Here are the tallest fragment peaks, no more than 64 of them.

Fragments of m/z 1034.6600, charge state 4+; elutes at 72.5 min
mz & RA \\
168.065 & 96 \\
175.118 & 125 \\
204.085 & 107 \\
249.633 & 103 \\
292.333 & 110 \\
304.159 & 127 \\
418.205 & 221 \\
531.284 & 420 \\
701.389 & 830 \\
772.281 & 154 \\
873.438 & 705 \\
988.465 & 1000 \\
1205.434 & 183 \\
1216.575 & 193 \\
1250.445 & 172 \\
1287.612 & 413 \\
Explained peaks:
m/z 175.12: y1
m/z 304.16: y2
m/z 418.21: y3
m/z 531.28: y4
m/z 701.39: y6
m/z 873.44: y8
m/z 988.47: y9
m/z 1216.58: y11
m/z 1287.61: y12
Call: (carb)-C(cam)DNC(cam)PYNHNPDQADTDNNGEGDAC(cam)AADIDGDGILNER (prob. 90%)
Mods: carbamylation on the N-terminus, carbamidomethylation on C1, carbamidomethylation on C4 and carbamidomethylation on C24; Calculated monoisotopic mass: 4134.5883 Da; Precursor mass error: +5.5 ppm; Protein match: Thrombospondin-1 (THBS1, P07996); Species: Homo sapiens; Observed mass: 4134.611 Da; Order not shown by the fragments: C1-A25, D27-I28, G30-D31, G32-I33

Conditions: The biological material was derived from Homo sapiens. Conditions of this sample: material: monocyte culture supernatant (secretome); method: SDS-PAGE in-gel digest, nanoLC-MS/MS Q Exactive HCD, label-free. enzyme=trypsin. Fragmentation method: HCD.